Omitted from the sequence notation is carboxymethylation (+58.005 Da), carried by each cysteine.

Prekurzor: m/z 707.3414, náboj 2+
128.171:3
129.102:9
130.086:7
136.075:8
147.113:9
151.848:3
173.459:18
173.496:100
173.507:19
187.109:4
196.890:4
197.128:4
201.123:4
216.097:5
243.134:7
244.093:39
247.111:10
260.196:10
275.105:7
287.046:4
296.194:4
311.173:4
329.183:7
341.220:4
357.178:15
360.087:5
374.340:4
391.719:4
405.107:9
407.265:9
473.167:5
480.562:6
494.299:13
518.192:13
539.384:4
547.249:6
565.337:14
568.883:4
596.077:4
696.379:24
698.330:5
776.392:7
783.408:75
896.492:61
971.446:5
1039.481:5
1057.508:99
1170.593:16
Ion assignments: 129.102 is y1-H2O; 130.086 is y1-NH3; 147.113 is y1; 201.123 is LS internal; 216.097 is a3; 243.134 is EL internal; 244.093 is b3; 247.111 is LC-CO internal; 260.196 is y2; 275.105 is LC internal; 329.183 is a4; 357.178 is b4; 407.265 is y3; 494.299 is y4; 518.192 is b5; 565.337 is y5; 696.379 is y6; 698.330 is precursor-H2O²⁺; 783.408 is y7; 896.492 is y8; 1057.508 is y9; 1170.593 is y10
Peptide call: GGELCLSMASFLK
ID confidence: 0.99
Modifications: only the fixed ones
Chemical formula: C61H100N14O20S2
Monoisotopic mass: 1412.6680 Da
Explained intensity: 65%
Backbone bonds with an ion: 10 of 12
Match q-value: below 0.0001
Observed mass: 1412.668 Da

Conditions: Species: Sus scrofa. Conditions of this sample: material: vocal fold; treatment: native (not decellularized). Digestion protease: trypsin. The mass spectrometer was Orbitrap Fusion.